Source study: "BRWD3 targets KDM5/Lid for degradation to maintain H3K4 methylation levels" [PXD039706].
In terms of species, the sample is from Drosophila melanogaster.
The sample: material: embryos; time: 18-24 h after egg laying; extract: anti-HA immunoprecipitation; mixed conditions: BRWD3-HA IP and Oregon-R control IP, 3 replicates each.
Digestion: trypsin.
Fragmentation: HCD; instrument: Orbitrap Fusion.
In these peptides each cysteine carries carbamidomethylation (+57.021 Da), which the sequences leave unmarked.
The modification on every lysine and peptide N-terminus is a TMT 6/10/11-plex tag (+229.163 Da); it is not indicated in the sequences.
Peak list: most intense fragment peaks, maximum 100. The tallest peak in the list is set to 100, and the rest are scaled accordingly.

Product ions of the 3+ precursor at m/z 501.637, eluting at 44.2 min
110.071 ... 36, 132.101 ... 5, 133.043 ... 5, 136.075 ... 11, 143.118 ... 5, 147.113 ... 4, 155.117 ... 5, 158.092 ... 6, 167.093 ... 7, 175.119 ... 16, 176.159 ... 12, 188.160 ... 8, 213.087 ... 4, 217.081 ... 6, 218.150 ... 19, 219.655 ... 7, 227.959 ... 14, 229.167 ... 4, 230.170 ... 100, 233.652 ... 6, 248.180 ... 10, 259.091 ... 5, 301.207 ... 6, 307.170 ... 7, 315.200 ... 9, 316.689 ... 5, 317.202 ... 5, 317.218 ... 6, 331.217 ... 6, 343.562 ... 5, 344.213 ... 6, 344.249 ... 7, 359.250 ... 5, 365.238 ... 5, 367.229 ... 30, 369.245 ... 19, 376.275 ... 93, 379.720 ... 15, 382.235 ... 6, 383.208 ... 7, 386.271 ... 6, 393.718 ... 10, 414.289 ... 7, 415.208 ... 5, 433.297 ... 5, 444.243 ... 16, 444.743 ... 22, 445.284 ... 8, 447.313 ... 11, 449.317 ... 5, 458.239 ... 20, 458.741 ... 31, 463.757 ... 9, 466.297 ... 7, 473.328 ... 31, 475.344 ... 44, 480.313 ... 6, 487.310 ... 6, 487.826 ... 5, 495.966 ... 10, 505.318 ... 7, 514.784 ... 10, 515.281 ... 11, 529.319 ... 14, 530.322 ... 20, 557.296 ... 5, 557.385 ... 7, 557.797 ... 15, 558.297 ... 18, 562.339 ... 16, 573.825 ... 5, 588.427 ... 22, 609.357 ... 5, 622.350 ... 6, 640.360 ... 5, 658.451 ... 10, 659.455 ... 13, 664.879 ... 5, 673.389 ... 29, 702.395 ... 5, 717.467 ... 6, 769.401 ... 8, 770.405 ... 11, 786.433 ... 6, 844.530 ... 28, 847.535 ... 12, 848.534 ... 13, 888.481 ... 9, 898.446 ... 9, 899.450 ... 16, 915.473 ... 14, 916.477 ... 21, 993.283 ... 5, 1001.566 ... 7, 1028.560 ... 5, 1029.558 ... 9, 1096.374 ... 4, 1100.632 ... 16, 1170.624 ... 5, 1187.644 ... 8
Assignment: RPSSEELVK - very strong
Matched intensity: 31%; Cleavages seen: 5 of 8; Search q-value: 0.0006; Protein: RE52507p (Incenp, Q8IGP7); Species: Drosophila melanogaster; Neutral mass: 1501.889 Da
Peak assignments:
  230.170 intact tag
  233.652 b2-NH3++
  359.250 y1-NH3
  376.275 y1
  386.271 b1
  393.718 b5++
  458.239 b6++
  466.297 b2-NH3
  475.344 y2
  514.784 b7++
  515.281 b7++ isotope
  588.427 y3
  640.360 b4-NH3
  717.467 y4
  769.401 b5-NH3
  786.433 b5
  898.446 b6-NH3
  915.473 b6
  1028.560 b7